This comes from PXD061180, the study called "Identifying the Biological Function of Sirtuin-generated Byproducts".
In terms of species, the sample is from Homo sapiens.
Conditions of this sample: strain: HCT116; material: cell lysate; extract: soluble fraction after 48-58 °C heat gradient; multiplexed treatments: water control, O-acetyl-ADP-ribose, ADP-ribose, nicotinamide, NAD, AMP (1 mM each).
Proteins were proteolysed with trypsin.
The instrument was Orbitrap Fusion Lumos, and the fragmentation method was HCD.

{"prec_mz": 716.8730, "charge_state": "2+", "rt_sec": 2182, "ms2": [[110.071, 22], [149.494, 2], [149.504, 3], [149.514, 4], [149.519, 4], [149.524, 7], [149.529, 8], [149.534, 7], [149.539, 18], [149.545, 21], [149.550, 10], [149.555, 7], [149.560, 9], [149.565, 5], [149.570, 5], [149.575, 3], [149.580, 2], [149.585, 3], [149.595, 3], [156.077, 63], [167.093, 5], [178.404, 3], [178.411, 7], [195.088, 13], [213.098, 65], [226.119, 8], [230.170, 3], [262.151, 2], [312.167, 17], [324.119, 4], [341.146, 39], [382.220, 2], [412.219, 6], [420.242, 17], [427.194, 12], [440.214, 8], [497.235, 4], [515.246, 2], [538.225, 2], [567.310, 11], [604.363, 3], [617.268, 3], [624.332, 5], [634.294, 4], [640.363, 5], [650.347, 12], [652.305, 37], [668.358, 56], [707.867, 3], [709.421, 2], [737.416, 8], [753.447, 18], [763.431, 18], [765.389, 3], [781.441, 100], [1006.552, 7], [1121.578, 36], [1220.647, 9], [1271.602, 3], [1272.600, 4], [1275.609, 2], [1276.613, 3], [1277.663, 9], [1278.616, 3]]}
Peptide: (+304.21)-DFTLPQDVGH - 0.99
Precursor mass error: -0.3 ppm
Bond coverage: 8 of 9
Protein: tRNA-splicing endonuclease subunit Sen54 (TSEN54, Q7Z6J9)
Identified fragments: 156.077 (y1), 213.098 (y2), 312.167 (y3), 427.194 (y4), 652.305 (y6), 765.389 (y7), 420.242 (b1), 567.310 (b2), 668.358 (b3), 781.441 (b4), 1006.552 (b6), 1121.578 (b7), 1220.647 (b8), 1277.663 (b9), 195.088 (y2-H2O), 538.225 (y5-NH3), 634.294 (y6-H2O), 650.347 (b3-H2O), 763.431 (b4-H2O), 640.363 (a3), 753.447 (a4), 707.867 (p-H2O++), 226.119 (internal PQ), 341.146 (internal PQD), 440.214 (internal PQDV), 497.235 (internal PQDVG), 110.071 (H immonium)